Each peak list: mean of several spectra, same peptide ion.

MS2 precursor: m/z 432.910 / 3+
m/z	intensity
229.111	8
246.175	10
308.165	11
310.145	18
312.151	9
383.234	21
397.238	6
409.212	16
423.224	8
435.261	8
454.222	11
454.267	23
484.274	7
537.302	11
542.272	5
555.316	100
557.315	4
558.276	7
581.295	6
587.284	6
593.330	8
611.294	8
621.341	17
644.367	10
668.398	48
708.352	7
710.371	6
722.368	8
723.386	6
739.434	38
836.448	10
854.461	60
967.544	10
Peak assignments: {"229.111": "int. LD", "246.175": "y2", "308.165": "int. AHV", "310.145": "int. TAH", "312.151": "b3-18", "383.234": "y3", "409.212": "int. TAHV", "423.224": "int. LTAH", "454.267": "y4", "484.274": "y9^2", "537.302": "y5-18", "555.316": "y5", "611.294": "b6-18", "668.398": "y6", "739.434": "y7", "836.448": "y8-18", "854.461": "y8", "967.544": "y9"}
Peptide: ESLLDALTAHVK
Conf.: almost certain, 99%
Modified residues: none | Calculated mass: 1295.7085 Da | Share of listed intensity explained: 78% | Cleavages seen: 8 of 11 | Residues the ladder does not order: E1-L3, V11-K12

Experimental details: The sample is from Zea mays. The fragments were produced by CID.